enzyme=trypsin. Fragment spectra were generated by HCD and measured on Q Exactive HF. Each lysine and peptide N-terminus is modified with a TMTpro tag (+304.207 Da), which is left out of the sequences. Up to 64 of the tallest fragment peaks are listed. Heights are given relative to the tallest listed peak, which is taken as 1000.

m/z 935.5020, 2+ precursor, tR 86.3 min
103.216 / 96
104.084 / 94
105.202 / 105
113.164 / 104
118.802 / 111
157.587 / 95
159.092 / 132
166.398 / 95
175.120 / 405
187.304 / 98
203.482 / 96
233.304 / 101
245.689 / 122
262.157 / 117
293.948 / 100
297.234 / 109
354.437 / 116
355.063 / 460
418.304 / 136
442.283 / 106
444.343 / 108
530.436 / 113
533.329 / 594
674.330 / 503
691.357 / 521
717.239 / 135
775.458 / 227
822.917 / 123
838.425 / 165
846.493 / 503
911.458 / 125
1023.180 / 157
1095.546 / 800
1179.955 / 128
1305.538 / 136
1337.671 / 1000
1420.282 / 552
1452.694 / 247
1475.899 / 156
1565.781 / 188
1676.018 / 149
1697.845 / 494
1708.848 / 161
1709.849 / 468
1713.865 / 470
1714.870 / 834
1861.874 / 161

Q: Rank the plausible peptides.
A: LDLEAWFPGSGAFR (secure)

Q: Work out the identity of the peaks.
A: 1337.671 (y12); 1095.546 (y10); 533.329 (b2); 691.357 (y7); 674.330 (y7-NH3); 846.493 (b5); 175.120 (y1); 1452.694 (y13); 775.458 (b4); 838.425 (y8); 418.304 (b1); 159.092 (immonium W)

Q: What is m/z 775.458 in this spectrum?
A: m/z 775.458, ion b4, the first 4 residues (LDLE), charge 1+.

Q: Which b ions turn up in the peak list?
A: b1, b2, b4 and b5.